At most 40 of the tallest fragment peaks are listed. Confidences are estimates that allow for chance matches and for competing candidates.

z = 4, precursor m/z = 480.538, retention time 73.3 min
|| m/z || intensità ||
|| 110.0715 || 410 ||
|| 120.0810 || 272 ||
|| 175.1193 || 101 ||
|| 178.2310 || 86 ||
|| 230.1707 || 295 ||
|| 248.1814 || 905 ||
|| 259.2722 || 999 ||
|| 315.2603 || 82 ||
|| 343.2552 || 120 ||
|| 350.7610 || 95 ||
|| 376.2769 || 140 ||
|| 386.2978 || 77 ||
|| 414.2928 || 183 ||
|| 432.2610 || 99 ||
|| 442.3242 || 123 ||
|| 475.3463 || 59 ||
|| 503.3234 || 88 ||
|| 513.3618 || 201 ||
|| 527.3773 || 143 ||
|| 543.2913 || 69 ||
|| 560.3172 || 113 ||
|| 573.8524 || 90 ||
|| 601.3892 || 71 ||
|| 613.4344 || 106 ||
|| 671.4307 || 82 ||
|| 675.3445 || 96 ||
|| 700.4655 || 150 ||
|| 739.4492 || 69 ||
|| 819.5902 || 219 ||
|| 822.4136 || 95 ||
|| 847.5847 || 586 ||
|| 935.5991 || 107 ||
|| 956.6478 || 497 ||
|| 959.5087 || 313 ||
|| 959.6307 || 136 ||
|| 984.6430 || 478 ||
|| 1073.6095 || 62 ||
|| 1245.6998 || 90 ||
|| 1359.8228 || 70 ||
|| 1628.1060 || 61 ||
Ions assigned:
immonium H: 110.07
immonium F: 120.08
y1: 175.12
whole tag: 230.17
b2^2: 350.76
y4: 432.26
y5-NH3: 543.29
y5: 560.32
y6: 675.34
a3: 819.59
y7: 822.41
b3: 847.58
a4: 956.65
b4: 984.64
b7: 1359.82
Best match: [+229.1629]-K[+229.1629]LFHLFDQAVSR (prob. 98%)
Mods: a TMT 6/10/11-plex tag on the N-terminus and a TMT 6/10/11-plex tag on K1; Chemical formula: C84[13C]8H145N21[15N]2O21; Taxon: Bacillus subtilis; Neutral mass: 1918.123 Da; Stretches of unproven order: K1-L2, A9-S11

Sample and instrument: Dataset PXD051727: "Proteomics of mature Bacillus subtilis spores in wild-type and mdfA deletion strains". Sample species: Bacillus subtilis PY79. Sample details: strain: PY79; material: mature spores; extract: high pH reversed-phase peptide fraction; fraction: 8. The digest was prepared with trypsin. Mass spectrometer used: Orbitrap Fusion.